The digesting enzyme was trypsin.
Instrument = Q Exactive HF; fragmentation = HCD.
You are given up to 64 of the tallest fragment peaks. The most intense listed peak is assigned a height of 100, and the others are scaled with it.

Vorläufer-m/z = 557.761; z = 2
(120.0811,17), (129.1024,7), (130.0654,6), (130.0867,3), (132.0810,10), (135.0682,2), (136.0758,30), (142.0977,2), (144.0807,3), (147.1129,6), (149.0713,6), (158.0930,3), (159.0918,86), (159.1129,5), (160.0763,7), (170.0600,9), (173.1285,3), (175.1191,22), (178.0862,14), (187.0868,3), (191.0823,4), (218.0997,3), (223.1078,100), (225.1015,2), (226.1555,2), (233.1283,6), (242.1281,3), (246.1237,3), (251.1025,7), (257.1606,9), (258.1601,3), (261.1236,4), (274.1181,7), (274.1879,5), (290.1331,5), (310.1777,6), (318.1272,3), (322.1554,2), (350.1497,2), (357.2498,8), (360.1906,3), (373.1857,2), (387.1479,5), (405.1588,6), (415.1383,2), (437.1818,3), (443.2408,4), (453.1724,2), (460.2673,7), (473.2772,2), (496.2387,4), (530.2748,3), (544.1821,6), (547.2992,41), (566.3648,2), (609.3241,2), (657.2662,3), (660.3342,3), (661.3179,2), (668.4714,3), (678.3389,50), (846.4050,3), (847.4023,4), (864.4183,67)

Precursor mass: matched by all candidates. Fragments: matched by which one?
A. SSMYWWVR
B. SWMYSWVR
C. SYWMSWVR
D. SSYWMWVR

C fits best. b and y ions matched in the spectrum: 3 for A, 6 for B, 8 for C and 3 for D.

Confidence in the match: 0.99
Peak labels: 136.0758 is Imm-Y, 158.0930 is y1-NH3, 159.0918 is Imm-W, 175.1191 is y1, 223.1078 is a2, 246.1237 is SW-CO internal, 251.1025 is b2, 257.1606 is y2-NH3, 274.1181 is SW internal, 274.1879 is y2, 290.1331 is WM-CO internal, 318.1272 is WM internal, 322.1554 is YW-CO internal, 350.1497 is YW internal, 373.1857 is SWV internal, 387.1479 is WMS-H2O internal, 405.1588 is WMS internal, 437.1818 is b3, 443.2408 is y3-NH3, 460.2673 is y3, 530.2748 is y4-NH3, 547.2992 is y4, 660.3342 is y5-H2O, 661.3179 is y5-NH3, 678.3389 is y5, 846.4050 is y6-H2O, 864.4183 is y6